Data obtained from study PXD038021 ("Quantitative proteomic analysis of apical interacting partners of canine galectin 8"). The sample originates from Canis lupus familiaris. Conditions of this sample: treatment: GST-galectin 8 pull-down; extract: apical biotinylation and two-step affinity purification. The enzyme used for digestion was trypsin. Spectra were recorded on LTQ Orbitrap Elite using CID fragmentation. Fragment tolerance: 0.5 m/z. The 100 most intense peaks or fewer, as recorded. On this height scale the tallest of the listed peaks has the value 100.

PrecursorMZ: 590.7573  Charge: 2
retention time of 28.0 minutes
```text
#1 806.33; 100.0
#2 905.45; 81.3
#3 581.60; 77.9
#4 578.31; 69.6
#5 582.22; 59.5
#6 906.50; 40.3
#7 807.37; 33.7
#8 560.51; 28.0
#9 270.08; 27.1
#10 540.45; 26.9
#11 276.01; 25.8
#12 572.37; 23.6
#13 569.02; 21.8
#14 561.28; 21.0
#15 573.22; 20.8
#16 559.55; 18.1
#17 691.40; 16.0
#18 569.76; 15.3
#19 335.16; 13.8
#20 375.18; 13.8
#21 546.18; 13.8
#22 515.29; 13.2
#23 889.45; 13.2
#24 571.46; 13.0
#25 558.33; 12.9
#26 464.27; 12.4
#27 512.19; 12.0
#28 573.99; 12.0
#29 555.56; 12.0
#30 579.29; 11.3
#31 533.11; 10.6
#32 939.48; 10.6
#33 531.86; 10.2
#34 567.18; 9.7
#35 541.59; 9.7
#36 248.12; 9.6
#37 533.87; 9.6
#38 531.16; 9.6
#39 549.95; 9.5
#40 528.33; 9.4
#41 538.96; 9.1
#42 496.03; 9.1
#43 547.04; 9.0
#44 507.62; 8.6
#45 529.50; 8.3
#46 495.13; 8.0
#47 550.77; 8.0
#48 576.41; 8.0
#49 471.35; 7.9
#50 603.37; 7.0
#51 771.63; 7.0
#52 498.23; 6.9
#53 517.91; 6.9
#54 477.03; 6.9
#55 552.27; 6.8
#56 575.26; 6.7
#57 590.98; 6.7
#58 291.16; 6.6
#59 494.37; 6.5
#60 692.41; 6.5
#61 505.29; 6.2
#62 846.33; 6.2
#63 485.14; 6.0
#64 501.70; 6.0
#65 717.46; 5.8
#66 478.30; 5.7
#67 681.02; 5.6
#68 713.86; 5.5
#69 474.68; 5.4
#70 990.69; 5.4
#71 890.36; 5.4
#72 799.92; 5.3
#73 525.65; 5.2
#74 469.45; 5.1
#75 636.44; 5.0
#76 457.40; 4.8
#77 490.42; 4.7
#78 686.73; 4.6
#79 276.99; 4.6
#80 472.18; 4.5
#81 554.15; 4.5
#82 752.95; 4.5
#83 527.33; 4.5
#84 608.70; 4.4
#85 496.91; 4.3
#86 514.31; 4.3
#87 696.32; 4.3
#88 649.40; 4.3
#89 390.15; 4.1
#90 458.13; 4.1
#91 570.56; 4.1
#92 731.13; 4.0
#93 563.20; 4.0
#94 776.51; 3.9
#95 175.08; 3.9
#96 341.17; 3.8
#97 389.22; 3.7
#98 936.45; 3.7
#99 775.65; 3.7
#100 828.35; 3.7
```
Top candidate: TC[Propionamide]VDINEC[Carbamidomethyl]R, probability 90%
Elemental formula: C45H77N15O18S2; Error: -1.0 ppm; Explained intensity: 44%; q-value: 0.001; From protein: Fibulin-1 (FBLN1, A0A8P0P8W2); Organism: Canis lupus; Measured neutral mass: 1179.500 Da; Order not fixed by the main ion series: none
Identified fragments: 175.08 y1; 335.16 y2; 464.27 y3; 578.31 y4; 691.40 y5; 806.33 y6; 905.45 y7; 540.45 y8 2+; 276.01 b2; 375.18 b3; 603.37 b5; 717.46 b6; 846.33 b7; 828.35 b7-H2O; 248.12 a2; 575.26 a5; 581.60 precursor-H2O 2+; 579.29 y4 iso1; 692.41 y5 iso1; 807.37 y6 iso1; 906.50 y7 iso1